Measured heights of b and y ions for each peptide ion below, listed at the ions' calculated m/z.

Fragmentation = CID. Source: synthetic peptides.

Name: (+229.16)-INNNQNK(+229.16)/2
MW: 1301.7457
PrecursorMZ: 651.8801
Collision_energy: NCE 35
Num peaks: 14
343.254 34 b1
376.276 40 y1
423.735 13 y5²⁺
457.297 16 b2
480.757 7 y6²⁺
490.319 34 y2
571.340 53 b3
618.377 28 y3
685.383 21 b4
732.420 24 y4
813.442 22 b5
846.463 18 y5
927.485 21 b6
960.506 100 y6

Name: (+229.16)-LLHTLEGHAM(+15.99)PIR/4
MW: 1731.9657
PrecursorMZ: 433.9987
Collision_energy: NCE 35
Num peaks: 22
175.119 8 y1
193.132 4 y3²⁺
297.202 38 b3²⁺
302.168 29 y5²⁺
343.254 4 b1
347.726 25 b4²⁺
377.556 17 b8³⁺
380.866 17 y10³⁺
385.256 100 y3
399.208 62 y7²⁺
401.235 12 b9³⁺
426.552 8 y11³⁺
450.246 12 b10³⁺
456.338 38 b2
463.729 29 y8²⁺
468.789 21 b6²⁺
520.271 46 y9²⁺
532.291 17 y4
565.830 17 b8²⁺
570.795 71 y10²⁺
593.397 12 b3
603.328 12 y5

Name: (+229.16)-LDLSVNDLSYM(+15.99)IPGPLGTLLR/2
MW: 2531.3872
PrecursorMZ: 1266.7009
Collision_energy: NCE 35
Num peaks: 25
458.281 29 b2
559.356 5 y5
571.365 5 b3
658.397 10 b4
757.466 10 b5
826.515 5 y8
871.509 14 b6
923.567 100 y9
986.536 76 b7
1036.651 14 y10
1038.064 5 y19²⁺
1099.620 14 b8
1183.687 5 y11
1186.652 10 b9
1346.750 10 y12
1349.715 5 b10
1433.782 24 y13
1496.750 14 b11
1546.866 48 y14
1609.834 43 b12
1661.893 10 y15
1775.936 10 y16
1875.004 5 y17
1962.036 5 y18
1974.046 5 b16

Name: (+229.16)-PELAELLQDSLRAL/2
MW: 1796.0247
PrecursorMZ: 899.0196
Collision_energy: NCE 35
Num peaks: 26
359.240 44 y3
401.725 1 y7²⁺
456.266 2 b2
458.267 2 y8²⁺
472.324 3 y4
514.809 1 y9²⁺
559.356 63 y5
569.350 1 b3
614.848 2 y11²⁺
640.387 2 b4
671.390 4 y12²⁺
674.383 9 y6
735.912 3 y13²⁺
769.429 32 b5
797.954 34 b12²⁺
802.442 14 y7
833.472 49 b13²⁺
882.513 31 b6
915.526 16 y8
995.597 20 b7
1028.610 14 y9
1123.656 9 b8
1238.683 50 b9
1325.715 6 b10
1341.774 3 y12
1438.799 100 b11